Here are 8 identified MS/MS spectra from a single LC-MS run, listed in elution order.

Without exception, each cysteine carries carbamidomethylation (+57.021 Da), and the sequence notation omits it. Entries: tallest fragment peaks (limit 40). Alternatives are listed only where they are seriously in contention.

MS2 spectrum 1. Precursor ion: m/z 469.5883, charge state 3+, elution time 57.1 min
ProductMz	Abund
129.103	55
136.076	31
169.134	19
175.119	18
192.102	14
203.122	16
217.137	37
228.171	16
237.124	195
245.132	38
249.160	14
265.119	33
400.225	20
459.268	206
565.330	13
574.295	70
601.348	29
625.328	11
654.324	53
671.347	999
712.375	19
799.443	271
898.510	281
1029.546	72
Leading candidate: TYIMVKPDGVQR
Match probability: 99%
Assignments:
136.076	imm(Y)
175.119	y1
217.137	internal-IM-CO
228.171	internal-VK
237.124	a2
245.132	internal-IM
265.119	b2
400.225	y7 2+
459.268	y4
574.295	y5
654.324	y6-NH3
671.347	y6
799.443	y7
898.510	y8
1029.546	y9

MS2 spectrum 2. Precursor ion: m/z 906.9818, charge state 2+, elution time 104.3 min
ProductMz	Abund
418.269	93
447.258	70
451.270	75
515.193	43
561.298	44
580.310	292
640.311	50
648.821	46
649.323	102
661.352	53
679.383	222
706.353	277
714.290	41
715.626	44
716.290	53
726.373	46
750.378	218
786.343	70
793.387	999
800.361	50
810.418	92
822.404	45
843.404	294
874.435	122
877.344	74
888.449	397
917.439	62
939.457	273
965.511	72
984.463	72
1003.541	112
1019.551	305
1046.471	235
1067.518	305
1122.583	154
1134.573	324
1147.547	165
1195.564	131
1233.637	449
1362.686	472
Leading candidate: SILHEVMEQQTVTVAK
Match probability: 99%
Assignments:
418.269	y4
451.270	b4
580.310	b5
640.311	b11-NH3 2+
648.821	b11 2+
679.383	b6
750.378	y13 2+
810.418	b7
939.457	b8
1003.541	y9
1067.518	b9
1134.573	y10
1195.564	b10
1233.637	y11
1362.686	y12

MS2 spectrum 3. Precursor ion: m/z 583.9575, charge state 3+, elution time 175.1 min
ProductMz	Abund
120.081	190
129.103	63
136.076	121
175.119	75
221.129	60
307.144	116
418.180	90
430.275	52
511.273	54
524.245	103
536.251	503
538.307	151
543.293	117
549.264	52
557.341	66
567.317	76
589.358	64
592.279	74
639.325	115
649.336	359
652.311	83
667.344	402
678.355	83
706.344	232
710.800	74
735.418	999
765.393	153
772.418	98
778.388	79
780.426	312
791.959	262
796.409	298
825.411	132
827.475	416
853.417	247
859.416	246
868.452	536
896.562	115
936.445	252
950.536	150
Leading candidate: KIGDEYFTFLTQCK
Match probability: 90%
Assignments:
120.081	imm(F)
129.103	y1-H2O
136.076	imm(Y)
307.144	y2
418.180	y3-NH3
536.251	y4
649.336	y5
706.344	b6
778.388	y6-H2O
796.409	y6
853.417	b7
936.445	b8-H2O

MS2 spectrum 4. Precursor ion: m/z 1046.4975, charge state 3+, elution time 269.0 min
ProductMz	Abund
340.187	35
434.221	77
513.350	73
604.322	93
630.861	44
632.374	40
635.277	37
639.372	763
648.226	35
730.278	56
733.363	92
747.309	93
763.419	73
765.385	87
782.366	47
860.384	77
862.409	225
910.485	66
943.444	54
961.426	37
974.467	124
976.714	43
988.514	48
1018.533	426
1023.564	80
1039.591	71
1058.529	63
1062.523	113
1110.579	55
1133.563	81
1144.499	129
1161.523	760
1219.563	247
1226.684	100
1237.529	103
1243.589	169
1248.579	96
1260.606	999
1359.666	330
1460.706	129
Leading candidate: GNEM(+15.99)AEVLTEFPELTTVVNGQEEGIMQR
Match probability: 90%
Assignments:
340.187	internal-PEL
434.221	y3
604.322	y5
648.226	b6
730.278	b7-NH3
733.363	y6
747.309	b7
860.384	b8
862.409	y7
961.426	b9
1144.499	y10-NH3
1161.523	y10
1237.529	b11
1243.589	y11-NH3
1260.606	y11
1359.666	y12
1460.706	y13

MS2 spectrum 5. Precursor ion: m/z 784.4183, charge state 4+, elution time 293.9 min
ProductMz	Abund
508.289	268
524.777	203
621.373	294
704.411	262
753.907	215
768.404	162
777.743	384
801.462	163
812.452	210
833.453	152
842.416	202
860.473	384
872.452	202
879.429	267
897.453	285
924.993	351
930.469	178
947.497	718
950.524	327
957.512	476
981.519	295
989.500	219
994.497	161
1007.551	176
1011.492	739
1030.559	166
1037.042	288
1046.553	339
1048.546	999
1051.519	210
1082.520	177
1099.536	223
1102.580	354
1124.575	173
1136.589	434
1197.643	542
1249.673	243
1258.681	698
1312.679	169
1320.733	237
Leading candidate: VFLENKEEIGKVDEILGPINEM(+15.99)LFSVR
Match probability: 90%
Assignments:
508.289	y4
621.373	y5
704.411	y6-CH4SO
768.404	y6
833.453	y7-CH4SO
872.452	b15 2+
879.429	y7-H2O
897.453	y7
947.497	y8-CH4SO
957.512	b17 2+
989.500	b8
1011.492	y8
1102.580	b9
1124.575	y9

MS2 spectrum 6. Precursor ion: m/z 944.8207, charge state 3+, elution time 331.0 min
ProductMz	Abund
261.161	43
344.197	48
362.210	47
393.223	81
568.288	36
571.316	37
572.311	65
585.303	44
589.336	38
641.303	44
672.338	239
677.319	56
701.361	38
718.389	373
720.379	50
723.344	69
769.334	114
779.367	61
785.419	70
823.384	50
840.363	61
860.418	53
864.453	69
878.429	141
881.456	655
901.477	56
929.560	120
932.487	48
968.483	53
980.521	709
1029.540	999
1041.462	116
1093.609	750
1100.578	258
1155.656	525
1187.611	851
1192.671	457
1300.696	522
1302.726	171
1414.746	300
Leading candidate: FFCTNVASGGLAGASSLVIVYPLDFAR
Match probability: 90%
Assignments:
393.223	y3
701.361	y6-NH3
718.389	y6
769.334	b6
840.363	b7
881.456	y7
980.521	y8
1041.462	b10
1093.609	y9
1192.671	y10
Apparently also in the isolation window: IFTLNLSAPFISQFYK (2+, m/z 945.02): b2 261.161, b3 362.210, y4 585.303, b5 589.336, y5 672.338, y6 785.419, y7 932.487, y8 1029.540, y9 1100.578, y10 1187.611, y11 1300.696, y12 1414.746

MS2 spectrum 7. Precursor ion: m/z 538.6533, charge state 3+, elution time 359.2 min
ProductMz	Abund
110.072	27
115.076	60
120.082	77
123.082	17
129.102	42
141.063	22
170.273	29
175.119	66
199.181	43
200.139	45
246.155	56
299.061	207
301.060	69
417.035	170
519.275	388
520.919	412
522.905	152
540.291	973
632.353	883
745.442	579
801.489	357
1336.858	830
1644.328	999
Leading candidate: GKETLVQLLLCLAR
Match probability: 90%
Assignments:
175.119	y1
246.155	y2
519.275	y4
632.353	y5
745.442	y6

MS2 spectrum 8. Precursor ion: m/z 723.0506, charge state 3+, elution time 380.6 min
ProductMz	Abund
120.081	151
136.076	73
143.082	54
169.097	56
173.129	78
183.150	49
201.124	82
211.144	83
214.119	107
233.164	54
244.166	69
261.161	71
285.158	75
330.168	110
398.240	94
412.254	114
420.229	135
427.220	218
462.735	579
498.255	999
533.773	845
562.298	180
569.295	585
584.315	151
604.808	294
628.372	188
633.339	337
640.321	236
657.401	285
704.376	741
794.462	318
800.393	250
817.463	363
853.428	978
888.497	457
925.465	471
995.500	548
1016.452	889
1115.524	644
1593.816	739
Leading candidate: VPGMSPAAAAAAAAAAALAAAAMAAK
Match probability: 90%
Assignments:
201.124	y2-NH3
214.119	internal-AAA
285.158	internal-AAAA
420.229	y4
562.298	y6
633.339	y7
640.321	b7
704.376	y8
817.463	y9
853.428	b10
888.497	y10
995.500	b12

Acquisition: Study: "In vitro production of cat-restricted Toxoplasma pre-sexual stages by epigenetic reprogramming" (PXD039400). Species in the dataset: Homo sapiens and Toxoplasma gondii RH. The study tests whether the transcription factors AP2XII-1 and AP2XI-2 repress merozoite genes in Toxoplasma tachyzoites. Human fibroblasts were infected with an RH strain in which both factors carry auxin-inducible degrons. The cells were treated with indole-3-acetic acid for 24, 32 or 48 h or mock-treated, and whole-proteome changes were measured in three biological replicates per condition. Infected human fibroblasts were lysed in cell lysis buffer. Proteins were stacked on a NuPAGE gel and digested in-gel with trypsin. NanoLC-MS/MS used a 200 cm µPAC column, a 360-min gradient and a Q Exactive HF. The sample: strain: RH AP2XII-1 mAID / AP2XI-2 mAID; material: infected human foreskin fibroblast cells; genotype: AP2XII-1 and AP2XI-2 conditional double knockdown (auxin-inducible degron); treatment: indole-3-acetic acid (AP2 depletion); time: 48 h; medium: DMEM with 10% fetal bovine serum. The digesting enzyme was trypsin. The data come from Q Exactive HF.